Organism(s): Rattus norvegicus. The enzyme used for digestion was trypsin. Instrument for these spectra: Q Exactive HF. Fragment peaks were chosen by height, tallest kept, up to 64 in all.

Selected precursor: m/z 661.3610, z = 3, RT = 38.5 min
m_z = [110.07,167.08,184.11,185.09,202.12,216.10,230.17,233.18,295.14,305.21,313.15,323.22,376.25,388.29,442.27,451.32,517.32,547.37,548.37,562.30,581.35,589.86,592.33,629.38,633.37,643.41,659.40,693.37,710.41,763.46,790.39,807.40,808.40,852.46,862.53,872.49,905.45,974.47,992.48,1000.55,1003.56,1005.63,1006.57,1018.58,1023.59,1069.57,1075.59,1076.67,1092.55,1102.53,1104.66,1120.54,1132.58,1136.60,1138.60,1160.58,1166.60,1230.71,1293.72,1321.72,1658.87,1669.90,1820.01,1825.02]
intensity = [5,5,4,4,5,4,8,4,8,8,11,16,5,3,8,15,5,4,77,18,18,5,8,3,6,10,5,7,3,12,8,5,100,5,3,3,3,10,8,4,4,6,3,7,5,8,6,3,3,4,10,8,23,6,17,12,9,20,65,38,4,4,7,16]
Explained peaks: 451.32 y1+, 548.37 y2+, 763.46 y4+, 862.53 y5+, 376.25 b1+, 592.33 b3+, 693.37 b4+, 808.40 b5+, 905.45 b6+, 992.48 b7+, 1120.54 b8+, 659.40 y3-NH3+, 790.39 b5-H2O+, 974.47 b7-H2O+, 1102.53 b8-H2O+, 1092.55 a8+, 295.14 internal-PSQ-H2O, 313.15 internal-PSQ, 305.21 intact tag
What it could be:
1) (tmtpro)-ATDTDPSQVSQPK(tmtpro) - very strong, 99%
Modifications: a TMTpro tag on the N-terminus and a TMTpro tag on K13
Formula: C72[13C]14H142N18[15N]4O30
Mass error: -0.1 ppm
Share of listed intensity explained: 42%
Bond coverage: 10 of 12
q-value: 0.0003
Protein's organism: Rattus norvegicus
Observed mass: 1981.061 Da